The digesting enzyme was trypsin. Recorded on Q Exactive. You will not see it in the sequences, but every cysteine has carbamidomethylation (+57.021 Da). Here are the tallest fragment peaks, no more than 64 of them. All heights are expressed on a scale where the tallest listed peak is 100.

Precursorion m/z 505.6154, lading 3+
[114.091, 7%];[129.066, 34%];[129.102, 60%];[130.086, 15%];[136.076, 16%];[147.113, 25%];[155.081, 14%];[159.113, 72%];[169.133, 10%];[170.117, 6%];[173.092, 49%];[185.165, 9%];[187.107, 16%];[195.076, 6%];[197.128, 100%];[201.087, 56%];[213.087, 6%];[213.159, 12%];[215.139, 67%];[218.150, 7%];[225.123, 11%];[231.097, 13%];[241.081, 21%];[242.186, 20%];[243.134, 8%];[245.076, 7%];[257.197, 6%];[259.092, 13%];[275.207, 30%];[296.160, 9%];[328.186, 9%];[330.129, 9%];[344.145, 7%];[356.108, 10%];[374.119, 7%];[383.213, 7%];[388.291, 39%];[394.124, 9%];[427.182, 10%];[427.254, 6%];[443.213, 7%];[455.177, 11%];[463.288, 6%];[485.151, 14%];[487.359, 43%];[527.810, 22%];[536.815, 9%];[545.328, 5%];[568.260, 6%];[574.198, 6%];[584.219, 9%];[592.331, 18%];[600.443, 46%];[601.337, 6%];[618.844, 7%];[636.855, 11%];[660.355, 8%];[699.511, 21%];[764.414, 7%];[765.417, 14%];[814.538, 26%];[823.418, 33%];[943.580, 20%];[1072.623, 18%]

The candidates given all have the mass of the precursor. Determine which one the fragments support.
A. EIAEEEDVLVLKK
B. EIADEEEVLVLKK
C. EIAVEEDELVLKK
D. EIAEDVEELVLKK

Answer: A
Count of matched b and y ions: 14 for A, 9 for B, 8 for C and 11 for D.

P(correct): 99%
Fragment matches: 147.11 -> y(1) | 275.21 -> y(2) | 388.29 -> y(3) | 487.36 -> y(4) | 600.44 -> y(5) | 699.51 -> y(6) | 814.54 -> y(7) | 943.58 -> y(8) | 1072.62 -> y(9) | 536.82 -> y(9)++ | 601.34 -> y(10)++ | 636.86 -> y(11)++ | 243.13 -> b(2) | 443.21 -> b(4) | 129.10 -> y(1)-H2O | 130.09 -> y(1)-NH3 | 257.20 -> y(2)-H2O | 463.29 -> y(8)-H2O++ | 527.81 -> y(9)-H2O++ | 592.33 -> y(10)-H2O++ | 225.12 -> b(2)-H2O | 296.16 -> b(3)-H2O | 215.14 -> a(2) | 328.19 -> DVL internal | 330.13 -> AEE internal | 344.15 -> EDV internal | 356.11 -> EED-H2O internal | 374.12 -> EED internal | 427.25 -> DVLV internal